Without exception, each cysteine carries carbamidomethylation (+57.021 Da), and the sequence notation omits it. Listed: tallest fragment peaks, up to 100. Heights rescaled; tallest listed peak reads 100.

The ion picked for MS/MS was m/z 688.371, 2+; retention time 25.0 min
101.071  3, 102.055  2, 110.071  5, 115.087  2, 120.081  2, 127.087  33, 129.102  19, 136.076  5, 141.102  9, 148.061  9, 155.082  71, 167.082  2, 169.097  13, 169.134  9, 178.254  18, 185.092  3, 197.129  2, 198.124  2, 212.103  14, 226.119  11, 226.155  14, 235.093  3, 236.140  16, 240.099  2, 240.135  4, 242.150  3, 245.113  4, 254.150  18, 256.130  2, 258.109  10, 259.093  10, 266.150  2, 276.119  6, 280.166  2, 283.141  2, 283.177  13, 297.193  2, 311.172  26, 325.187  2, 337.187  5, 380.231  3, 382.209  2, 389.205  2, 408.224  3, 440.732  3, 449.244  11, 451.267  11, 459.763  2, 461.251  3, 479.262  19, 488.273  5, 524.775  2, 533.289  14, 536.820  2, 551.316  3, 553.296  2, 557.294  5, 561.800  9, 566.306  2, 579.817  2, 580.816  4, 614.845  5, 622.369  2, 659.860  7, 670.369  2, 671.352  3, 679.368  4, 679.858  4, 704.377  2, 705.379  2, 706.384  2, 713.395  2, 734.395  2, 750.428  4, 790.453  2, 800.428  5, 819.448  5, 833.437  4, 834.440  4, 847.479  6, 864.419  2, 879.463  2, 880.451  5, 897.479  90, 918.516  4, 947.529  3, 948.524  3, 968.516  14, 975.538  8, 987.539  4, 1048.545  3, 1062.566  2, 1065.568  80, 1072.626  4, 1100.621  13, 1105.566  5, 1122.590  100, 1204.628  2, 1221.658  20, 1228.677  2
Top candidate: GPVGPAPSRPALQE
Probability correct: 0.99
Alternative assignments: n/a
PTMs: none | Calculated monoisotopic mass: 1374.7256 Da | Protein match: ATP-dependent RNA helicase DDX54 (DDX54, Q8TDD1) | Position in protein: 617-630 | Protein's organism: Homo sapiens | Order not fixed by the main ion series: P10-A11
Ions assigned:
* 1122.590 = y11
* 897.479 = y8
* 1065.568 = y10
* 155.082 = b2
* 127.087 = a2
* 311.172 = b4
* 1221.658 = y12
* 479.262 = b6
* 254.150 = b3
* 236.140 = b3-H2O
* 226.155 = a3
* 533.289 = y10²⁺
* 968.516 = y9
* 169.097 = PA internal
* 283.177 = a4
* 1100.621 = b12
* 451.267 = a6
* 449.244 = y8²⁺
* 226.119 = GPA internal
* 258.109 = y2-H2O
* 259.093 = y2-NH3
* 148.061 = y1
* 169.134 = PV-CO internal
* 141.102 = PA-CO internal
* 561.800 = y11²⁺
* 659.860 = y13²⁺
* 276.119 = y2
* 614.845 = b13²⁺
* 880.451 = y8-NH3
* 800.428 = y7
* 1105.566 = y11-NH3
* 557.294 = y5
* 819.448 = b9
* 1072.626 = a12
* 679.858 = prec-NH3²⁺
* 987.539 = b11
* 679.368 = prec-H2O²⁺
* 242.150 = LQ internal
* 1048.545 = y10-NH3
* 185.092 = PS internal
* 461.251 = b6-H2O
* 408.224 = b5
* 101.071 = immonium Q
* 440.732 = y8-NH3²⁺
* 380.231 = a5
* 325.187 = VGPA internal
* 879.463 = y8-H2O
* 266.150 = PAP internal
* 256.130 = APS internal
* 197.129 = PV internal
* 102.055 = immonium E
* 713.395 = y6
* 524.775 = y10-NH3²⁺
* 622.369 = PSRPAL internal
* 1228.677 = b13
* 389.205 = y3
* 167.082 = PS-H2O internal
* 1204.628 = y12-NH3

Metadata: Source organism: Homo sapiens. Recorded for this sample: material: cell lysate affinity pull-down; extract: anti-HA pull-down. Protease for the digest: Glu-C. Instrument: Orbitrap Fusion Lumos (fragmentation by HCD).